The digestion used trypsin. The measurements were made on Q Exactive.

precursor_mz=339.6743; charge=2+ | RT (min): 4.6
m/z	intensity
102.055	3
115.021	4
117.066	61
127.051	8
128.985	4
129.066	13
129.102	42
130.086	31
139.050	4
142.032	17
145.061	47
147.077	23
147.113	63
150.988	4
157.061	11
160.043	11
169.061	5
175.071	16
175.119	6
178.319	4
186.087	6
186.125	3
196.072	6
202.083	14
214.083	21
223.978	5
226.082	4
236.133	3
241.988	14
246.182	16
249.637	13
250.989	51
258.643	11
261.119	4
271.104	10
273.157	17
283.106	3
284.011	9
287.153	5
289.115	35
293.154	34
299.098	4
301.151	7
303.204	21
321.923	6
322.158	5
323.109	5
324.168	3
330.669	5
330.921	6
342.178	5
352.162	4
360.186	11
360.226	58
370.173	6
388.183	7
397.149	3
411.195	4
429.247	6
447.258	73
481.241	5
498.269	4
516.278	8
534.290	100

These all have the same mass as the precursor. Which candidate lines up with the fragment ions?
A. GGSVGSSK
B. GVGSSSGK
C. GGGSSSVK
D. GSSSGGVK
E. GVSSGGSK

D - GSSSGGVK.

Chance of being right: 0.99
What each peak is: 117.066 (a2); 127.051 (b2-H2O); 129.102 (y1-H2O); 130.086 (y1-NH3); 145.061 (b2); 147.077 (internal SS-CO); 147.113 (y1); 157.061 (internal SS-H2O); 175.071 (internal SS); 202.083 (internal SGG); 214.083 (b3-H2O); 246.182 (y2); 258.643 (y6-H2O^2); 289.115 (internal SSGG); 301.151 (internal SGGV); 303.204 (y3); 330.669 (parent-H2O^2); 360.226 (y4); 429.247 (y5-H2O); 447.258 (y5); 516.278 (y6-H2O); 534.290 (y6)